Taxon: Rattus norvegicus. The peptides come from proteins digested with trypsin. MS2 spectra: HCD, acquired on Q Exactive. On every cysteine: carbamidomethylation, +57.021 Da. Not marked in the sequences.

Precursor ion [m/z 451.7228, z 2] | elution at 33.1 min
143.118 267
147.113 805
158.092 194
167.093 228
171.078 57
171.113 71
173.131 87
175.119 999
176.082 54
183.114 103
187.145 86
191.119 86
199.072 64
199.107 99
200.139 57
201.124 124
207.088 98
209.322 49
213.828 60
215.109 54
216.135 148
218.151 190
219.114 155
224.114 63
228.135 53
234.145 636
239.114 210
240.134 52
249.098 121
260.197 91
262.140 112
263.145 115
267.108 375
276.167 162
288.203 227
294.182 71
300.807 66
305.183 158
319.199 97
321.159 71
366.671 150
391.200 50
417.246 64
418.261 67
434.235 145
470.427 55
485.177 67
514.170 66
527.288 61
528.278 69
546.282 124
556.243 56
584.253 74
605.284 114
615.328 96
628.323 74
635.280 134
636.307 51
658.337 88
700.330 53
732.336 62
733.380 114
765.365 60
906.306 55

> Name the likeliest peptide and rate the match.
HEW[Dioxidation]VTAK
Estimated confidence: high
Not ruled out: none found

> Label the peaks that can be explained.
| m/z | ion |
|---|---|
| 147.113 | y1 |
| 200.139 | y2-H2O |
| 201.124 | y2-NH3 |
| 218.151 | y2 |
| 239.114 | a2 |
| 249.098 | b2-H2O |
| 267.108 | b2 |
| 319.199 | y3 |
| 418.261 | y4 |
| 485.177 | b3 |
| 584.253 | b4 |
| 765.365 | y6 |

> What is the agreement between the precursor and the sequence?
Theory gives m/z 451.7220; the error is then +1.8 ppm.